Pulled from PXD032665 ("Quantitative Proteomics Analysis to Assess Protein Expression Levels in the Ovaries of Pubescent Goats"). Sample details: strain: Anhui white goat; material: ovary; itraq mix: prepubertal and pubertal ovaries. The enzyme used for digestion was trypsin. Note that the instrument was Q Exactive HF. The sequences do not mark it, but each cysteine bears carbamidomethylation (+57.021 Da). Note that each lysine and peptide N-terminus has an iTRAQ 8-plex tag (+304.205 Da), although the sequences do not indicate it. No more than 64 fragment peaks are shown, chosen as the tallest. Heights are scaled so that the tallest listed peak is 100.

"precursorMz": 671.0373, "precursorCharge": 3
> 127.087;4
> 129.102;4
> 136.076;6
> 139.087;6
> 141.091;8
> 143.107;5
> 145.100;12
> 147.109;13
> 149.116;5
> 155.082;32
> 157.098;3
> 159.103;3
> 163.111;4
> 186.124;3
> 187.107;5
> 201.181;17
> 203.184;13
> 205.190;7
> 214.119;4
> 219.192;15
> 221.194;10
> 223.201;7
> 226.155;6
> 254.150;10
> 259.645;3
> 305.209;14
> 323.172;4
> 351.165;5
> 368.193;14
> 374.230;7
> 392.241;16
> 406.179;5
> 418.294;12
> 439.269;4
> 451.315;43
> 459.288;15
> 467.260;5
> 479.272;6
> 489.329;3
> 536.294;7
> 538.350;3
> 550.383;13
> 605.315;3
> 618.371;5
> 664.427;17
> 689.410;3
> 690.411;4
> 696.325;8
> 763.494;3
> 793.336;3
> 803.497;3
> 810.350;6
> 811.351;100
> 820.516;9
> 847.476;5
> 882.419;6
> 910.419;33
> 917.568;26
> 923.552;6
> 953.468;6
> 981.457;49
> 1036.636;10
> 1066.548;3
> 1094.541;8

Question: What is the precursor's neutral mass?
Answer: 2010.090 Da; that is (m/z − 1.00728) times 3.

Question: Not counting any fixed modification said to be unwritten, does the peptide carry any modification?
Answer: None.

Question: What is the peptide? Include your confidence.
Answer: SSGCDVALPGVNVK (almost certain, 99%)

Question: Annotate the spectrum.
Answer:
mz,ion
811.351,b5
981.457,b7
451.315,y1
910.419,b6
155.082,internal PG
917.568,y6
664.427,y3
392.241,b1
459.288,y6^2
368.193,internal PGVN
305.209,intact tag
550.383,y2
254.150,internal PGV
820.516,y5
1094.541,b8
696.325,b4
536.294,b3
479.272,b2
953.468,a7
882.419,a6
467.260,internal PGVNV
127.087,internal PG-CO
214.119,internal VN
129.102,internal GV-CO
157.098,internal GV
763.494,y4
186.124,internal VN-CO
793.336,b5-H2O
1066.548,a8

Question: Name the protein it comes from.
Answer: AHNAK nucleoprotein (AHNAK, A0A452EQ10), residues 5003 to 5016.

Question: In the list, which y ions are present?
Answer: y1, y2, y3, y4, y5 and y6.